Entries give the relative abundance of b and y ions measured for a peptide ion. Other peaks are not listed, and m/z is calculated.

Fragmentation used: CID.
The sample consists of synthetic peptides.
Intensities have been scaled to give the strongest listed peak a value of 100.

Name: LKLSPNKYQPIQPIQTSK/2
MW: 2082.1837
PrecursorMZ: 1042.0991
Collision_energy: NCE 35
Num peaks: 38
335.193 5 y3
355.270 2 b3
442.302 9 b4
463.251 10 y4
506.295 3 y9²⁺
536.811 2 b9²⁺
539.355 5 b5
570.325 3 y10²⁺
576.335 6 y5
585.338 3 b10²⁺
653.398 5 b6
673.388 68 y6
715.904 4 y12²⁺
754.435 3 b13²⁺
781.493 17 b7
801.446 9 y7
821.452 21 y14²⁺
864.968 30 y15²⁺
875.007 7 b15²⁺
914.531 10 y8
921.510 23 y16²⁺
925.530 5 b16²⁺
944.556 13 b8
985.557 17 y17²⁺
1011.583 100 y9
1072.615 50 b9
1139.642 6 y10
1169.668 5 b10
1282.752 36 b11
1302.705 27 y11
1410.810 93 b12
1430.800 3 y12
1507.863 4 b13
1544.843 5 y13
1620.947 15 b14
1641.896 23 y14
1728.928 2 y15
1749.006 4 b15

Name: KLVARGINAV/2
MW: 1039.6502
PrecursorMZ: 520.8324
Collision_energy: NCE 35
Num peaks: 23
189.123 3 y2
242.186 9 b2
303.166 4 y3
313.211 1 b6²⁺
315.190 1 y6²⁺
341.255 7 b3
369.753 3 b7²⁺
400.243 1 y8²⁺
412.292 6 b4
416.250 1 y4
426.774 23 b8²⁺
456.785 1 y9²⁺
462.293 68 b9²⁺
473.272 2 y5
568.393 7 b5
625.414 1 b6
629.373 7 y6
700.410 34 y7
738.498 17 b7
799.478 100 y8
852.541 5 b8
912.562 74 y9
923.578 4 b9

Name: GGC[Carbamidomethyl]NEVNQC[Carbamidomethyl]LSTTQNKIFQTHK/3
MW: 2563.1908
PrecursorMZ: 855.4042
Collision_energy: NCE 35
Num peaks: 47
257.143 1 y4²⁺
275.081 2 b3
284.172 1 y2
330.677 1 y5²⁺
385.219 1 y3
387.219 1 y6²⁺
389.124 1 b4
451.266 1 y7²⁺
508.288 2 y8²⁺
513.278 2 y4
518.166 5 b5
572.317 6 y9²⁺
617.235 4 b6
622.841 2 y10²⁺
660.346 5 y5
673.365 6 y11²⁺
716.881 18 y12²⁺
731.278 2 b7
773.423 11 y13²⁺
773.430 11 y6
859.336 1 b8
896.391 1 b16²⁺
901.525 2 y7
917.467 17 y15²⁺
974.489 100 y16²⁺
1015.568 10 y8
1019.367 1 b9
1024.023 78 y17²⁺
1026.467 1 b18²⁺
1088.544 23 y18²⁺
1090.497 1 b19²⁺
1132.451 2 b10
1141.020 1 b20²⁺
1143.627 2 y9
1145.566 36 y19²⁺
1209.550 3 b21²⁺
1219.483 1 b11
1225.581 1 y20²⁺
1244.675 1 y10
1345.722 1 y11
1421.578 1 b13
1432.754 1 y12
1545.838 1 y13
1549.637 1 b14
1663.680 1 b15
1705.869 1 y14
1791.775 1 b16

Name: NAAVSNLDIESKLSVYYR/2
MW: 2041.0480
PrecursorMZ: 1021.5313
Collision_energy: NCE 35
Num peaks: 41
338.182 9 y2
356.193 12 b4
443.225 4 b5
501.246 62 y3
557.268 3 b6
600.314 22 y4
629.346 2 y10²⁺
670.352 20 b7
678.362 5 b13²⁺
686.859 7 y11²⁺
687.346 87 y5
721.878 3 b14²⁺
743.401 8 y12²⁺
771.412 4 b15²⁺
785.379 16 b8
800.422 90 y13²⁺
800.430 90 y6
843.938 68 y14²⁺
852.944 7 b16²⁺
893.473 56 y15²⁺
898.463 21 b9
928.991 84 y16²⁺
934.475 13 b17²⁺
964.510 29 y17²⁺
1015.557 45 y8
1027.505 5 b10
1114.537 8 b11
1144.600 94 y9
1242.632 11 b12
1257.684 92 y10
1355.717 48 b13
1372.711 100 y11
1442.749 32 b14
1485.795 36 y12
1541.817 32 b15
1599.838 19 y13
1686.870 88 y14
1704.880 5 b16
1785.938 14 y15
1856.975 1 y16
1867.944 7 b17

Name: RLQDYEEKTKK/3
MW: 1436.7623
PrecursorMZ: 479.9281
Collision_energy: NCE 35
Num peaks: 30
138.108 1 y2²⁺
147.113 5 y1
199.629 1 b3²⁺
257.143 2 b4²⁺
270.192 3 b2
275.208 1 y2
317.200 8 y5²⁺
338.674 1 b5²⁺
376.255 6 y3
381.721 1 y6²⁺
398.251 6 b3
403.196 1 b6²⁺
504.350 5 y4
513.278 100 b4
520.767 1 y8²⁺
531.764 2 b8²⁺
582.288 9 b9²⁺
584.796 1 y9²⁺
633.393 13 y5
641.338 1 y10²⁺
676.341 14 b5
762.436 5 y6
805.384 21 b6
925.499 1 y7
934.427 9 b7
1040.526 1 y8
1062.521 8 b8
1163.569 1 b9
1168.584 1 y9
1291.664 1 b10

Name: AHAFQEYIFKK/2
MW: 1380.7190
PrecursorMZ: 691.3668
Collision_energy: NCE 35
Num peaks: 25
209.103 27 b2
275.208 6 y2
280.140 27 b3
414.237 1 y6²⁺
422.276 19 y3
424.190 2 b7²⁺
427.209 6 b4
478.266 1 y7²⁺
480.732 1 b8²⁺
535.360 9 y4
554.267 1 b9²⁺
555.267 7 b5
587.319 11 y9²⁺
618.314 2 b10²⁺
655.848 36 y10²⁺
684.310 12 b6
698.424 10 y5
827.466 14 y6
847.373 14 b7
955.525 19 y7
960.457 41 b8
1102.593 46 y8
1107.526 34 b9
1173.630 100 y9
1235.621 13 b10

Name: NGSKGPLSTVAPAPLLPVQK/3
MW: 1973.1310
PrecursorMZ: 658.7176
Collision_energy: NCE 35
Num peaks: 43
259.104 1 b3
271.140 1 b6²⁺
275.171 1 y2
349.234 1 y6²⁺
371.198 3 b8²⁺
374.240 2 y3
387.199 4 b4
397.760 34 y7²⁺
433.279 2 y8²⁺
444.220 4 b5
471.256 65 b10²⁺
471.293 65 y4
481.805 54 y9²⁺
506.775 87 b11²⁺
517.324 43 y10²⁺
541.273 3 b6
555.301 7 b12²⁺
584.377 11 y5
590.820 48 b13²⁺
617.382 6 y12²⁺
639.346 4 b14²⁺
695.888 5 b15²⁺
697.461 2 y6
717.440 2 y14²⁺
741.389 3 b8
752.430 29 b16²⁺
794.477 54 y16²⁺
794.513 54 y7
800.956 3 b17²⁺
842.437 7 b9
850.491 11 b18²⁺
858.525 4 y17²⁺
865.551 8 y8
914.520 10 b19²⁺
930.551 2 y19²⁺
941.505 22 b10
962.603 100 y9
1012.542 45 b11
1033.641 15 y10
1132.709 1 y11
1180.632 3 b13
1277.685 1 b14
1320.789 1 y13

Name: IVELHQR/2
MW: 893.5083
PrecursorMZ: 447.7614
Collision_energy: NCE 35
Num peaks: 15
175.119 10 y1
213.160 30 b2
277.164 3 y4²⁺
296.676 1 b5²⁺
303.178 15 y2
341.685 55 y5²⁺
342.202 55 b3
391.219 52 y6²⁺
440.236 39 y3
455.286 2 b4
553.320 33 y4
592.345 10 b5
682.363 100 y5
720.404 4 b6
781.432 6 y6

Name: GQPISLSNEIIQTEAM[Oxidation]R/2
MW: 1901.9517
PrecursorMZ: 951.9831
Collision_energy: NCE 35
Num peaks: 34
283.140 1 b3
322.154 1 y2
393.191 5 y3
396.224 2 b4
483.256 1 b5
489.258 1 y8²⁺
522.234 7 y4
596.340 4 b6
610.801 1 y10²⁺
623.282 14 y5
654.317 1 y11²⁺
683.372 2 b7
751.340 22 y6
754.375 1 y13²⁺
797.415 1 b8
810.917 1 y14²⁺
859.443 100 y15²⁺
864.424 21 y7
926.458 4 b9
977.508 8 y8
1039.542 8 b10
1106.551 7 y9
1152.626 11 b11
1220.594 6 y10
1280.684 7 b12
1307.626 18 y11
1381.732 4 b13
1420.710 6 y12
1507.742 11 y13
1510.775 4 b14
1581.812 1 b15
1620.826 1 y14
1717.879 1 y15
1728.847 1 b16

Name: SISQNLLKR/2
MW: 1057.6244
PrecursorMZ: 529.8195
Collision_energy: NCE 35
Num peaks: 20
175.119 7 y1
201.123 13 b2
265.195 1 y4²⁺
288.155 2 b3
303.214 7 y2
322.216 1 y5²⁺
386.245 3 y6²⁺
416.214 34 b4
416.298 34 y3
429.761 100 y7²⁺
442.764 8 b8²⁺
486.303 9 y8²⁺
530.257 1 b5
643.341 25 b6
643.425 25 y5
756.425 1 b7
771.484 10 y6
858.516 54 y7
884.520 1 b8
971.600 1 y8